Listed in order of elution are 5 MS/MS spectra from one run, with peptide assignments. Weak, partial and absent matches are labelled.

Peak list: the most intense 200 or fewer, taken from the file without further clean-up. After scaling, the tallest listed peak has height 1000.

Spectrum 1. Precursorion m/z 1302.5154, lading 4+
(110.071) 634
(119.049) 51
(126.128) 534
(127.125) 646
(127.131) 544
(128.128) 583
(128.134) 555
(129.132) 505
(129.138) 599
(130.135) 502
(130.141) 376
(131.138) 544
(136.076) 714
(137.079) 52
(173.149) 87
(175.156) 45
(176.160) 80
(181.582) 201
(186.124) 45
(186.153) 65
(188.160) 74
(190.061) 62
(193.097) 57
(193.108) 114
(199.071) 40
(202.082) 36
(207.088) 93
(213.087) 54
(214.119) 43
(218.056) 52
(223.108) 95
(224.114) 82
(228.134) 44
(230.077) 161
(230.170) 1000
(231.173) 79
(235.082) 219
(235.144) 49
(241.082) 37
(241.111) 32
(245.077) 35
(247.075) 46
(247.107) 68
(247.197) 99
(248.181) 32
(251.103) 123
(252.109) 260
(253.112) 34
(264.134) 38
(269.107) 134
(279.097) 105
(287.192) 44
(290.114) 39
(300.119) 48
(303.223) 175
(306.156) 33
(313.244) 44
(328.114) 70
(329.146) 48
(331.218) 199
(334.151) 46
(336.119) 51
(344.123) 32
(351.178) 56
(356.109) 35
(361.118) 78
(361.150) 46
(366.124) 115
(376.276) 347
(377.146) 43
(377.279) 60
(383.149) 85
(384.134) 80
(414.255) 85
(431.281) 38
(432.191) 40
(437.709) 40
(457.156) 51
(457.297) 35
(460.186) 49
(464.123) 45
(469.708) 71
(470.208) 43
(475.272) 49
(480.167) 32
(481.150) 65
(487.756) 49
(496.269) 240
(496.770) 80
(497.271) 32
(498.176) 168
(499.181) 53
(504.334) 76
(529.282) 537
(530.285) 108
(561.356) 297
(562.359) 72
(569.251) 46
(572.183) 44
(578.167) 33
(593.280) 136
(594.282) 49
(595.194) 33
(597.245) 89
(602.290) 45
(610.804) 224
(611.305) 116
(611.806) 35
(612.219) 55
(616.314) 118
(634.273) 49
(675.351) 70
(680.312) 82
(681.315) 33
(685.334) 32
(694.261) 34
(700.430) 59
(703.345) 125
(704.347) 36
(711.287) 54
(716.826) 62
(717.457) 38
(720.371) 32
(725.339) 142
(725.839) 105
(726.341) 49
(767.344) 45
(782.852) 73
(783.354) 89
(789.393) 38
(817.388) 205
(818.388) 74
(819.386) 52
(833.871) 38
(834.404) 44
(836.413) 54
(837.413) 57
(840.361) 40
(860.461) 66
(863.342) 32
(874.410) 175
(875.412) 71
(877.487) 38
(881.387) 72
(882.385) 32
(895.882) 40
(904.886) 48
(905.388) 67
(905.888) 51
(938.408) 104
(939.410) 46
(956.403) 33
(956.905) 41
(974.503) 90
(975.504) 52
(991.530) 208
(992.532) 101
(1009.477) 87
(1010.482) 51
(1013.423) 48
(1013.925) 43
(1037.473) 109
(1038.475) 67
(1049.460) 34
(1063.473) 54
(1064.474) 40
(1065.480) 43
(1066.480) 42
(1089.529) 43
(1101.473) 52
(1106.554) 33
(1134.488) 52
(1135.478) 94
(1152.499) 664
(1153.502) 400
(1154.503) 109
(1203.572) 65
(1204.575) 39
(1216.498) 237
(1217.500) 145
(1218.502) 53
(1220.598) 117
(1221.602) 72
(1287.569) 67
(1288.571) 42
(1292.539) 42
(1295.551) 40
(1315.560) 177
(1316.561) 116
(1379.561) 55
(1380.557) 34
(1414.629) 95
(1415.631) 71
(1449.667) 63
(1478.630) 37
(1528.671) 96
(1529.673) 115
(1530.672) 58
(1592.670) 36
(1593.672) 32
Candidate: (+229.16)-TM(+15.99)DSSNGYDYVNHMDNVQYSY(+79.97)DTEEDEDDNDNDNC(+57.02)RGQK(+229.16)
Probability correct: 25%
Close rivals: (+229.16)-TM(+15.99)DSSNGYDYVNHMDNVQY(+79.97)SYDTEEDEDDNDNDNC(+57.02)RGQK(+229.16) (prob. 25%); (+229.16)-TM(+15.99)DSSNGYDYVNHMDNVQYS(+79.97)YDTEEDEDDNDNDNC(+57.02)RGQK(+229.16) (prob. 20%); (+229.16)-TM(+15.99)DSSNGYDYVNHMDNVQYSYDT(+79.97)EEDEDDNDNDNC(+57.02)RGQK(+229.16) (prob. 10%)
The doubt is over which residue is modified.
Matched peaks, assuming the first:
mz,ion
376.276,y1+
504.334,y2+
561.356,y3+
717.457,y4+
877.487,y5+
991.530,y6+
496.269,y6++
1106.554,y7+
1220.598,y8+
610.804,y8++
1449.667,y10+
725.339,y10++
782.852,y11++
840.361,y12++
904.886,y13++
331.218,b1+
593.280,b3+
680.312,b4+
767.344,b5+
881.387,b6+
938.408,b7+
1101.473,b8+
1216.498,b9+
1379.561,b10+
1478.630,b11+
1592.670,b12+
700.430,y4-NH3+
860.461,y5-NH3+
974.503,y6-NH3+
487.756,y6-NH3++
1089.529,y7-NH3+
1203.572,y8-NH3+
602.290,y8-NH3++
716.826,y10-NH3++
895.882,y13-H2O++
414.255,b2-CH4SO+
529.282,b3-CH4SO+
616.314,b4-CH4SO+
703.345,b5-CH4SO+
817.388,b6-CH4SO+
874.410,b7-CH4SO+
1037.473,b8-CH4SO+
1152.499,b9-CH4SO+
1315.560,b10-CH4SO+
1414.629,b11-CH4SO+
1528.671,b12-CH4SO+
303.223,a1+
329.146,internal DNV
336.119,internal GYD
344.123,internal NDN
351.178,internal VNH
361.118,internal MDN
383.149,internal NHM
384.134,internal HMD
460.186,internal MDNV
498.176,internal NHMD
499.181,internal GYDY
110.071,immonium H
136.076,immonium Y
230.170,tag ion
126.128,reporter ion
127.125,reporter ion
127.131,reporter ion
128.128,reporter ion
128.134,reporter ion
129.132,reporter ion
129.138,reporter ion
130.135,reporter ion
130.141,reporter ion
131.138,reporter ion
137.079,immonium Y iso1
231.173,tag ion iso1
377.279,y1+ iso1
496.770,y6++ iso1
497.271,y6++ iso2
530.285,b3-CH4SO+ iso1
562.359,y3+ iso1
594.282,b3+ iso1
611.305,y8++ iso1
611.806,y8++ iso2
681.315,b4+ iso1
704.347,b5-CH4SO+ iso1
725.839,y10++ iso1
726.341,y10++ iso2
783.354,y11++ iso1
818.388,b6-CH4SO+ iso1
819.386,b6-CH4SO+ iso2
875.412,b7-CH4SO+ iso1
882.385,b6+ iso1
905.388,y13++ iso1
905.888,y13++ iso2
939.410,b7+ iso1
975.504,y6-NH3+ iso1
992.532,y6+ iso1
1038.475,b8-CH4SO+ iso1
1153.502,b9-CH4SO+ iso1
1154.503,b9-CH4SO+ iso2
1204.575,y8-NH3+ iso1
1217.500,b9+ iso1
1218.502,b9+ iso2
1221.602,y8+ iso1
1316.561,b10-CH4SO+ iso1
1380.557,b10+ iso1
1415.631,b11-CH4SO+ iso1
1529.673,b12-CH4SO+ iso1
1530.672,b12-CH4SO+ iso2
1593.672,b12+ iso1

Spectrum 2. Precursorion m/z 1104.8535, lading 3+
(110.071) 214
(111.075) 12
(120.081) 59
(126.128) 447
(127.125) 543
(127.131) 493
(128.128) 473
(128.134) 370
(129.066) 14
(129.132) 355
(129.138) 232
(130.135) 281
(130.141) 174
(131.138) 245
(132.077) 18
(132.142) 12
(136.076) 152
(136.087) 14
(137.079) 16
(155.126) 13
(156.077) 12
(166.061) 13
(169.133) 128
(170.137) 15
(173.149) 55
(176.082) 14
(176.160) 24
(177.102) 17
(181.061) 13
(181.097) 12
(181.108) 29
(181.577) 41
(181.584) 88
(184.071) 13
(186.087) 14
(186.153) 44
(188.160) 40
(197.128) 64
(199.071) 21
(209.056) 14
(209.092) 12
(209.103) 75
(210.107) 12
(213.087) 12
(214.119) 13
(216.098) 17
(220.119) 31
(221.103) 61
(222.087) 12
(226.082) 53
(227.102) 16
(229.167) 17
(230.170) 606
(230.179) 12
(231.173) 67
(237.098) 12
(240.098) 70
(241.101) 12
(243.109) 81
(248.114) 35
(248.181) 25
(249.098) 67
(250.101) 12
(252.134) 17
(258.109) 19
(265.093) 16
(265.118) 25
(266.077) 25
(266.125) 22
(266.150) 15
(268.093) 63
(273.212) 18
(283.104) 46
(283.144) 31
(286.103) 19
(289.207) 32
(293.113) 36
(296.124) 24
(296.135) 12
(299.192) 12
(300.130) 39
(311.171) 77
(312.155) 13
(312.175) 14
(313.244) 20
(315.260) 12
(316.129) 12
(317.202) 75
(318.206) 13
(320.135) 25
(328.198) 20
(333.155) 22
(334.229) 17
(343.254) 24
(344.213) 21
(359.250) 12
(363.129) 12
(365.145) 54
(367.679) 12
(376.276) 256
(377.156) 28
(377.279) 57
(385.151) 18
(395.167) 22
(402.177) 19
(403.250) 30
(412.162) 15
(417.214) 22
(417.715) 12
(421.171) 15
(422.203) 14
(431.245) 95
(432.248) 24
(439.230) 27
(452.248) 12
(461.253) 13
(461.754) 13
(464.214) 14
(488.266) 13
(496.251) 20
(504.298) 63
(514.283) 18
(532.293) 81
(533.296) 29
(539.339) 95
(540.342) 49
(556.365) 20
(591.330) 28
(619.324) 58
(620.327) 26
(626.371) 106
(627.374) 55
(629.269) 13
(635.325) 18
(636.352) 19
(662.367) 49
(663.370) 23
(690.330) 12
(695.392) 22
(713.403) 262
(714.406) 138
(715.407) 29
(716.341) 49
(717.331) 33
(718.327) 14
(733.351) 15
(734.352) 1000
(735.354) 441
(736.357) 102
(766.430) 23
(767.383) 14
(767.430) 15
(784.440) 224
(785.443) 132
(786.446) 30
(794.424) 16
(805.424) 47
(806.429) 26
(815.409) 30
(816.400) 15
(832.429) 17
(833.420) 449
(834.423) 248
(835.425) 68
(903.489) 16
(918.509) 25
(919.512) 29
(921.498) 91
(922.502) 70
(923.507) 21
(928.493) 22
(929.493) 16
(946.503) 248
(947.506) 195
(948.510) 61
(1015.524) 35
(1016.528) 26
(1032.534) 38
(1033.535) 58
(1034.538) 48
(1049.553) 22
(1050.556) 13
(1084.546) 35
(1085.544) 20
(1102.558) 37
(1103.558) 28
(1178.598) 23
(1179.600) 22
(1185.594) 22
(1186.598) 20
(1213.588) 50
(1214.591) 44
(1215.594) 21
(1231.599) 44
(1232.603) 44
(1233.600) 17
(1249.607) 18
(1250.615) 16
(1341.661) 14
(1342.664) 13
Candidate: (+229.16)-SNTSDVLSSEPVNQGFY(+79.97)EQHASSYK(+229.16)
Probability correct: 85%
Close rivals: (+229.16)-SNTSDVLSS(+79.97)EPVNQGFYEQHASSYK(+229.16) (prob. 15%)
The doubt is over which residue is modified.
PTMs: a TMT 6/10/11-plex tag on the N-terminus, phosphorylation on Y17 and a TMT 6/10/11-plex tag on K25 | Bonds covered: 17 of 24 | Order not shown by the fragments: S9-E10, P11-Y17
Matched peaks, assuming the first:
mz,ion
376.276,y1+
539.339,y2+
626.371,y3+
713.403,y4+
784.440,y5+
921.498,y6+
461.253,y6++
1049.553,y7+
1178.598,y8+
317.202,b1+
431.245,b2+
532.293,b3+
619.324,b4+
734.352,b5+
833.420,b6+
946.503,b7+
1033.535,b8+
1249.607,b10+
359.250,y1-NH3+
695.392,y4-H2O+
766.430,y5-H2O+
903.489,y6-H2O+
452.248,y6-H2O++
1032.534,y7-NH3+
514.283,b3-H2O+
716.341,b5-H2O+
717.331,b5-NH3+
815.409,b6-H2O+
816.400,b6-NH3+
928.493,b7-H2O+
1015.524,b8-H2O+
1102.558,b9-H2O+
1231.599,b10-H2O+
289.207,a1+
403.250,a2+
504.298,a3+
591.330,a4+
805.424,a6+
918.509,a7+
169.133,internal PV-CO
181.108,internal HA-CO
186.087,internal QG
197.128,internal PV
209.092,internal EP-H2O
209.103,internal HA
214.119,internal VN
216.098,internal NT
227.102,internal EP
240.098,internal EQ-H2O
243.109,internal NQ
258.109,internal EQ
266.125,internal QH
296.135,internal HAS
300.130,internal NQG
311.171,internal PVN
333.155,internal QGF
377.156,internal EQH-H2O
395.167,internal EQH
439.230,internal PVNQ
496.251,internal PVNQG
110.071,immonium H
120.081,immonium F
136.076,immonium Y
230.170,tag ion
126.128,reporter ion
127.125,reporter ion
127.131,reporter ion
128.128,reporter ion
128.134,reporter ion
129.132,reporter ion
129.138,reporter ion
130.135,reporter ion
130.141,reporter ion
131.138,reporter ion
111.075,immonium H iso1
132.142,reporter ion iso1
137.079,immonium Y iso1
170.137,internal PV-CO iso1
210.107,internal HA iso1
231.173,tag ion iso1
241.101,internal EQ-H2O iso1
312.175,internal PVN iso1
318.206,b1+ iso1
377.279,y1+ iso1
432.248,b2+ iso1
461.754,y6++ iso1
533.296,b3+ iso1
540.342,y2+ iso1
620.327,b4+ iso1
627.374,y3+ iso1
714.406,y4+ iso1
715.407,y4+ iso2
735.354,b5+ iso1
736.357,b5+ iso2
767.430,y5-H2O+ iso1
785.443,y5+ iso1
786.446,y5+ iso2
806.429,a6+ iso1
834.423,b6+ iso1
835.425,b6+ iso2
919.512,a7+ iso1
922.502,y6+ iso1
923.507,y6+ iso2
929.493,b7-H2O+ iso1
947.506,b7+ iso1
948.510,b7+ iso2
1016.528,b8-H2O+ iso1
1034.538,b8+ iso1
1050.556,y7+ iso1
1103.558,b9-H2O+ iso1
1179.600,y8+ iso1
1232.603,b10-H2O+ iso1
1233.600,b10-H2O+ iso2
1250.615,b10+ iso1

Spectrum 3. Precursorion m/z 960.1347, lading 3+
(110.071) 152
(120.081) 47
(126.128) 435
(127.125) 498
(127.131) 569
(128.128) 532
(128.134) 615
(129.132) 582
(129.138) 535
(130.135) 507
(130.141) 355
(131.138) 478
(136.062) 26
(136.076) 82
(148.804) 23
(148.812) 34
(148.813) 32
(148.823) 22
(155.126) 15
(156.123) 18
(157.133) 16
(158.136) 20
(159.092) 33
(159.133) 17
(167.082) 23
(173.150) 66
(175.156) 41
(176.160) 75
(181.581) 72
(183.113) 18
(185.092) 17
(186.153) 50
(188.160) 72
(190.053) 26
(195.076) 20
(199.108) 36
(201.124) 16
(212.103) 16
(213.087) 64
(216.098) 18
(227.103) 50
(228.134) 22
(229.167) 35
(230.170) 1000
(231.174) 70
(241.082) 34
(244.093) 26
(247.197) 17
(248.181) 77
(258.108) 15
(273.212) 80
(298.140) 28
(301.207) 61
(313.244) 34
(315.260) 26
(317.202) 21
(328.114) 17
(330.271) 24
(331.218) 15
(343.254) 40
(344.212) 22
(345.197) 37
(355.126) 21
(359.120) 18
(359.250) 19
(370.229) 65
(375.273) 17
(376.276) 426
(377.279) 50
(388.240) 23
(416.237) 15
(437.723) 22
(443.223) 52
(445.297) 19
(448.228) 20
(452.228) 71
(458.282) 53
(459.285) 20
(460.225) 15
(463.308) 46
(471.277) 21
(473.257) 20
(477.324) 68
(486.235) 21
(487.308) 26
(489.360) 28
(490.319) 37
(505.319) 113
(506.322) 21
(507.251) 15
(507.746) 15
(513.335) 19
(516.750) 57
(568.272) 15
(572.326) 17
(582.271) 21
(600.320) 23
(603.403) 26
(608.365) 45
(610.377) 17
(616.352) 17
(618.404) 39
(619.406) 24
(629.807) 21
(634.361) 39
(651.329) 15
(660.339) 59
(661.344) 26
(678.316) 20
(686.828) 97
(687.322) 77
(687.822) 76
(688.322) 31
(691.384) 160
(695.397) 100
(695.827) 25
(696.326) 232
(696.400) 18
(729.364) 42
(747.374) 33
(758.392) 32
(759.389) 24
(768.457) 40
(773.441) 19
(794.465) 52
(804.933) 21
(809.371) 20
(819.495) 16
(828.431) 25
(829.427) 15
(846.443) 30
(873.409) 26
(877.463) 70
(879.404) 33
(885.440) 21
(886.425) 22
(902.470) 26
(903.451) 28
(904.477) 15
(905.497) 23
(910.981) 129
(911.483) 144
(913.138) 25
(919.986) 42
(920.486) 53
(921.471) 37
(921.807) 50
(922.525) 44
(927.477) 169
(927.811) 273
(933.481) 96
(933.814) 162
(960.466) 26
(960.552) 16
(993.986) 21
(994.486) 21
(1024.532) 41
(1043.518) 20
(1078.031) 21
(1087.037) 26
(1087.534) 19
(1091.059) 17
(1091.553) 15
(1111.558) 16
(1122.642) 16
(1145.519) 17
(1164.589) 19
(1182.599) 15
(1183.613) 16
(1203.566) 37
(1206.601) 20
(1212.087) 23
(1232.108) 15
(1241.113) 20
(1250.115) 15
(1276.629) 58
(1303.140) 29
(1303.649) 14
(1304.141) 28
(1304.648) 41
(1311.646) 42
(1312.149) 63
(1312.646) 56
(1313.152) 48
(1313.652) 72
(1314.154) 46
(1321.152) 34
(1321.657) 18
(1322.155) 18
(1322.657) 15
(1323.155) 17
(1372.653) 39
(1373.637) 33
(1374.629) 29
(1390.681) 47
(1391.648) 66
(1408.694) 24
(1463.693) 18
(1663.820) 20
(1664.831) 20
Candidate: (+229.16)-ASTEEVS(+79.97)QERSENSIQVSMTK(+229.16)
Probability correct: 50%
Close rivals: (+229.16)-ASTEEVSQERSENS(+79.97)IQVSMTK(+229.16) (prob. 25%); (+229.16)-ASTEEVSQERS(+79.97)ENSIQVSMTK(+229.16) (prob. 15%)
The doubt is over which residue is modified.
Matched peaks, assuming the first:
mz,ion
376.276,y1+
477.324,y2+
608.365,y3+
695.397,y4+
794.465,y5+
922.525,y6+
1122.642,y8+
804.933,y12++
933.481,y14++
301.207,b1+
388.240,b2+
747.374,b5+
846.443,b6+
359.250,y1-NH3+
905.497,y6-NH3+
370.229,b2-H2O+
471.277,b3-H2O+
600.320,b4-H2O+
729.364,b5-H2O+
828.431,b6-H2O+
1043.518,b8-H3PO4+
873.409,b14-H3PO4++
993.986,b16-H3PO4++
1087.037,b18-H3PO4++
273.212,a1+
927.477,precursor-H3PO4+++
443.223,internal NSIQ
230.170,tag ion
126.128,reporter ion
127.125,reporter ion
127.131,reporter ion
128.128,reporter ion
128.134,reporter ion
129.132,reporter ion
129.138,reporter ion
130.135,reporter ion
130.141,reporter ion
131.138,reporter ion
231.174,tag ion iso1
377.279,y1+ iso1
696.400,y4+ iso1
927.811,precursor-H3PO4+++ iso1
994.486,b16-H3PO4++ iso1
1087.534,b18-H3PO4++ iso1

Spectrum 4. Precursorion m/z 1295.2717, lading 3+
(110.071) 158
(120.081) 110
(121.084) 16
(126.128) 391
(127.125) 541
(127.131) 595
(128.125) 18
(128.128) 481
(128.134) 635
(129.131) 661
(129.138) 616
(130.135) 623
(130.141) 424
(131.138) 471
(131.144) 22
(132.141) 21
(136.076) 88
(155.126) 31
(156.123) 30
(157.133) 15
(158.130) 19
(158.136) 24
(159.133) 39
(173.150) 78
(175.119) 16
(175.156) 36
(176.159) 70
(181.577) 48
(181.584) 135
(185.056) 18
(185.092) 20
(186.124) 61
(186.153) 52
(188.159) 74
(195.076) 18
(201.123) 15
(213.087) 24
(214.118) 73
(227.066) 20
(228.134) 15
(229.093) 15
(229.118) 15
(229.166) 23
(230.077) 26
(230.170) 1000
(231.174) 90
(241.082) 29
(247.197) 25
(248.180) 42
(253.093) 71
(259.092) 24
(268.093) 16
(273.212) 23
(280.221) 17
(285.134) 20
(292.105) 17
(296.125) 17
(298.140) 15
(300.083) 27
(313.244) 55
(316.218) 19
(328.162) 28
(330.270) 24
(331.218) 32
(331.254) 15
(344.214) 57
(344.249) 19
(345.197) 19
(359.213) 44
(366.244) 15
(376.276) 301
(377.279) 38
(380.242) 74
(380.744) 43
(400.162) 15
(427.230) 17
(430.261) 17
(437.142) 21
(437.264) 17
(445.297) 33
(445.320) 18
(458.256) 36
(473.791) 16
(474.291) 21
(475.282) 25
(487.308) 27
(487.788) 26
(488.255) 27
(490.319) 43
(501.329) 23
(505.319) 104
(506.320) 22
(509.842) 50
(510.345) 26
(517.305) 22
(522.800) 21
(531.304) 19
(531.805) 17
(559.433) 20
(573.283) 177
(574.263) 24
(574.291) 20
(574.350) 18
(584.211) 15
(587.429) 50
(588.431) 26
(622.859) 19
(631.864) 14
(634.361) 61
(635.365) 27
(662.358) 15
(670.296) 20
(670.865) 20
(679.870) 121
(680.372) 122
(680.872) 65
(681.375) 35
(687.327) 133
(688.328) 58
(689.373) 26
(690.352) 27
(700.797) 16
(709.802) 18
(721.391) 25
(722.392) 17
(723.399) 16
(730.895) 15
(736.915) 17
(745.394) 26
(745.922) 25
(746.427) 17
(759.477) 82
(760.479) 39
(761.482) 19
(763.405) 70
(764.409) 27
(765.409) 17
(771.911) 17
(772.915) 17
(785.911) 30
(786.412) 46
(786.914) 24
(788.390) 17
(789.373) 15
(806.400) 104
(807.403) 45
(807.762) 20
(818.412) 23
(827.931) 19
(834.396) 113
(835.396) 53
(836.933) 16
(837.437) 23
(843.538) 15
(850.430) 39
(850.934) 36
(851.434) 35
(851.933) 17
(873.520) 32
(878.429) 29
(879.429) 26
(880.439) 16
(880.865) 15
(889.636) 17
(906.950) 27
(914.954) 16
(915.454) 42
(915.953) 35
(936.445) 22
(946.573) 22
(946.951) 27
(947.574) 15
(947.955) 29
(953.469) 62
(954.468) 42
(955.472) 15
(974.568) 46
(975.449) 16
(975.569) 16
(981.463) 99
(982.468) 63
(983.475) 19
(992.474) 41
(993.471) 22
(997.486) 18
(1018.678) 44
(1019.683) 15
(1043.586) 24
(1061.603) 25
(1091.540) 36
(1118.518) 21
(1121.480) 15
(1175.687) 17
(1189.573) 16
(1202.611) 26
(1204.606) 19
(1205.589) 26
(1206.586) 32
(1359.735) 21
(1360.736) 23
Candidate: (+229.16)-K(+229.16)GDNTSLS(+79.97)DM(+15.99)EEEYVNVNVNVNDEEEK(+229.16)
Probability correct: 98%
PTMs: a TMT 6/10/11-plex tag on the N-terminus, a TMT 6/10/11-plex tag on K1, phosphorylation on S8, oxidation on M10 and a TMT 6/10/11-plex tag on K27 | Bonds covered: 13 of 26 | Order not shown by the fragments: G2-D3, L7-V19
Matched peaks:
mz,ion
376.276,y1+
505.319,y2+
634.361,y3+
763.405,y4+
878.429,y5+
992.474,y6+
1091.540,y7+
1205.589,y8+
587.429,b1+
759.477,b3+
380.242,b3++
873.520,b4+
437.264,b4++
974.568,b5+
487.788,b5++
1061.603,b6+
531.304,b6++
487.308,y2-H2O+
745.394,y4-H2O+
975.449,y6-NH3+
1043.586,b6-H2O+
679.870,b9-H3PO4++
946.951,b13-H3PO4++
559.433,a1+
946.573,a5+
328.162,internal NVN
427.230,internal VNVN
136.076,immonium Y
230.170,tag ion
126.128,reporter ion
127.125,reporter ion
127.131,reporter ion
128.125,reporter ion
128.128,reporter ion
128.134,reporter ion
129.131,reporter ion
129.138,reporter ion
130.135,reporter ion
130.141,reporter ion
131.138,reporter ion
131.144,reporter ion
132.141,reporter ion iso1
231.174,tag ion iso1
377.279,y1+ iso1
380.744,b3++ iso1
506.320,y2+ iso1
531.805,b6++ iso1
588.431,b1+ iso1
635.365,y3+ iso1
680.372,b9-H3PO4++ iso1
680.872,b9-H3PO4++ iso2
681.375,b9-H3PO4++ iso3
760.479,b3+ iso1
761.482,b3+ iso2
764.409,y4+ iso1
765.409,y4+ iso2
879.429,y5+ iso1
880.439,y5+ iso2
947.574,a5+ iso1
975.569,b5+ iso1
993.471,y6+ iso1
1206.586,y8+ iso1

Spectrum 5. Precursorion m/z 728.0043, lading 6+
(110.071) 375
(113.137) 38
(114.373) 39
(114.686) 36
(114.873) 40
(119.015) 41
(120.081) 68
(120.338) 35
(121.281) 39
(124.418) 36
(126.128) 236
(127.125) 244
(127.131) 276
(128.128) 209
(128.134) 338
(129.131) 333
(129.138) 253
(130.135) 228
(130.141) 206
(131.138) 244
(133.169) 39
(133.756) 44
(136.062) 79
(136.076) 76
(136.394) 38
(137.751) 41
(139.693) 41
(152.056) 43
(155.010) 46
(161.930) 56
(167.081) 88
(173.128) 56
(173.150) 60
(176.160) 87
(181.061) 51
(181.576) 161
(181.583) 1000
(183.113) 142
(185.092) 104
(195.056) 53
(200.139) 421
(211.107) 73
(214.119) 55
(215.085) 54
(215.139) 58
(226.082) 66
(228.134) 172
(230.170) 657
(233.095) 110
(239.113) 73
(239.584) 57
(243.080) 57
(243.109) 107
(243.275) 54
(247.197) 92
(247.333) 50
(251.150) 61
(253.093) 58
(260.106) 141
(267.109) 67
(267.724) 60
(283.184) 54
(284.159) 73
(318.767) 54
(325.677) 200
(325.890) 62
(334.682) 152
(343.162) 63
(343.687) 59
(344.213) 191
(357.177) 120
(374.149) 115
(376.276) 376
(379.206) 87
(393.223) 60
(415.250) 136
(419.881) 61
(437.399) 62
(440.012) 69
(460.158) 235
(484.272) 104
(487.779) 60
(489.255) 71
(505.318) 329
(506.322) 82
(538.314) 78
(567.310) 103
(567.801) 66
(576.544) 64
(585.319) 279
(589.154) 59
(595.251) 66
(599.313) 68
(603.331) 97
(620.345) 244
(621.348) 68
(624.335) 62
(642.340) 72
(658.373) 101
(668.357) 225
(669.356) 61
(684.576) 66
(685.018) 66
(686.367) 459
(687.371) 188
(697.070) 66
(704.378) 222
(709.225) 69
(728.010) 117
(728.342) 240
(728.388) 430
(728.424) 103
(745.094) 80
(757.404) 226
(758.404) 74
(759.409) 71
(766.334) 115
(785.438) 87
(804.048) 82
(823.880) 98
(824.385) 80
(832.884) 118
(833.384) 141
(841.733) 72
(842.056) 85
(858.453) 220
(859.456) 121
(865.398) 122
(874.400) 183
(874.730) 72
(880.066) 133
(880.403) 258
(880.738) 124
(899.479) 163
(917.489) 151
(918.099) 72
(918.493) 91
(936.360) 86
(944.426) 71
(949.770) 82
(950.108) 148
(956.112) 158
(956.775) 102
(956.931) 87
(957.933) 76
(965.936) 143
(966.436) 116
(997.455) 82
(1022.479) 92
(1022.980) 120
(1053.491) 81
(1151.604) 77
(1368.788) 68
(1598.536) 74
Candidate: (+229.16)-NAS(+79.97)TTVNIEMQNIDNIDHIHEHSC(+57.02)EGVHTHDEK(+229.16)
Probability correct: 75%
Close rivals: (+229.16)-NASTT(+79.97)VNIEMQNIDNIDHIHEHSC(+57.02)EGVHTHDEK(+229.16) (prob. 15%); (+229.16)-NAST(+79.97)TVNIEMQNIDNIDHIHEHSC(+57.02)EGVHTHDEK(+229.16) (prob. 10%)
The doubt is over which residue is modified.
Matched peaks, assuming the first:
mz,ion
376.276,y1+
505.318,y2+
620.345,y3+
757.404,y4+
379.206,y4++
858.453,y5+
1151.604,y8+
832.884,y12++
965.936,y14++
1022.479,y15++
841.733,y19+++
880.066,y20+++
344.213,b1+
415.250,b2+
997.455,b7+
489.255,y6-H2O++
823.880,y12-H2O++
956.931,y14-H2O++
484.272,b3-H3PO4+
585.319,b4-H3PO4+
686.367,b5-H3PO4+
766.334,b5-H2O+
785.438,b6-H3PO4+
865.398,b6-H2O+
899.479,b7-H3PO4+
343.162,internal NID
357.177,internal NIE
374.149,internal MQN
110.071,immonium H
230.170,tag ion
126.128,reporter ion
127.125,reporter ion
127.131,reporter ion
128.128,reporter ion
128.134,reporter ion
129.131,reporter ion
129.138,reporter ion
130.135,reporter ion
130.141,reporter ion
131.138,reporter ion
506.322,y2+ iso1
621.348,y3+ iso1
687.371,b5-H3PO4+ iso1
758.404,y4+ iso1
759.409,y4+ iso2
824.385,y12-H2O++ iso1
833.384,y12++ iso1
859.456,y5+ iso1
880.403,y20+++ iso1
880.738,y20+++ iso2
966.436,y14++ iso1
1022.980,y15++ iso1

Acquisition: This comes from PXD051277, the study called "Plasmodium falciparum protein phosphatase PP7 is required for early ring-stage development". The sample was prepared from Plasmodium falciparum 3D7. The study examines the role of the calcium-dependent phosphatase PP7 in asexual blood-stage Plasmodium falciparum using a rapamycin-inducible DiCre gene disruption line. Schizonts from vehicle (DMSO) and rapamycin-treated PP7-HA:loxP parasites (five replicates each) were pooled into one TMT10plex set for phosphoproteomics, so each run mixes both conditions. Sample details: strain: 3D7 DiCre PP7-HA:loxP; material: schizonts (saponin-lysed parasite pellet); medium: RPMI 1640 with Albumax II in human erythrocytes; extract: SMOAC phosphopeptide enrichment, basic reversed-phase fractionation; tmt channels: vehicle (DMSO) vs rapamycin-induced PP7 disruption, 5 each; fraction: fraction 4. The sample was digested using trypsin. The measurements used Orbitrap Eclipse as the mass spectrometer and HCD for fragmentation.